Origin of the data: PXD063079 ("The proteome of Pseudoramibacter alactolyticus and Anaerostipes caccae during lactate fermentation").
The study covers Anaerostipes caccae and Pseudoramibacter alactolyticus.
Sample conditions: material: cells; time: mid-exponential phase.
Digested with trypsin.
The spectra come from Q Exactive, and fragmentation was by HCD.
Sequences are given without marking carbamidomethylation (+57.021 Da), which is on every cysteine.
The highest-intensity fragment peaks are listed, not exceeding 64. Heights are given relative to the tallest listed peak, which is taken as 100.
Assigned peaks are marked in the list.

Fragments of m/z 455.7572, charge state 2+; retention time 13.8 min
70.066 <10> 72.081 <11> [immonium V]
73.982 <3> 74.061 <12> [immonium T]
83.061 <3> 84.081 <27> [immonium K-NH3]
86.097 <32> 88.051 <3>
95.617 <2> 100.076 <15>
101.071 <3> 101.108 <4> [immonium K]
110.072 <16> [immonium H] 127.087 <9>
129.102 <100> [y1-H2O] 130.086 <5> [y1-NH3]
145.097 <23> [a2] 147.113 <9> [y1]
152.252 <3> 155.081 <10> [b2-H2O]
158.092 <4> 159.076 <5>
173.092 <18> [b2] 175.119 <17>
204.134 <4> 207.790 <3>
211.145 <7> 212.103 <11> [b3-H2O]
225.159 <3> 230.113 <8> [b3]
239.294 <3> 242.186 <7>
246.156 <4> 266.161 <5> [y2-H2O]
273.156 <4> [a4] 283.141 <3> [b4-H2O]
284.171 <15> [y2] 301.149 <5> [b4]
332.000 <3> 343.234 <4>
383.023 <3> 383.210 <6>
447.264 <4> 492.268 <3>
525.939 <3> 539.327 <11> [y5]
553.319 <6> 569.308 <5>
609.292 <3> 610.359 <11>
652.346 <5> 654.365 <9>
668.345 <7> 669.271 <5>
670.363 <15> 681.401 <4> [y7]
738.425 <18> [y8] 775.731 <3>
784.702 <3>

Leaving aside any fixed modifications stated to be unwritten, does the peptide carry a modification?
No modifications to list.

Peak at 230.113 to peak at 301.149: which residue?
The gap amounts to 71.036; the matching residue is alanine (A) at residue mass 71.037.

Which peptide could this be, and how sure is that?
ATGAAGVVHK (0.99)

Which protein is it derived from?
PTS system, glucose-like IIB component (HMP0721_1364, E6MH79, Pseudoramibacter alactolyticus), residues 509 to 518.

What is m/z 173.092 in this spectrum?
For m/z 173.092, the assignment is b2: the first 2 residues (AT), charge 1+.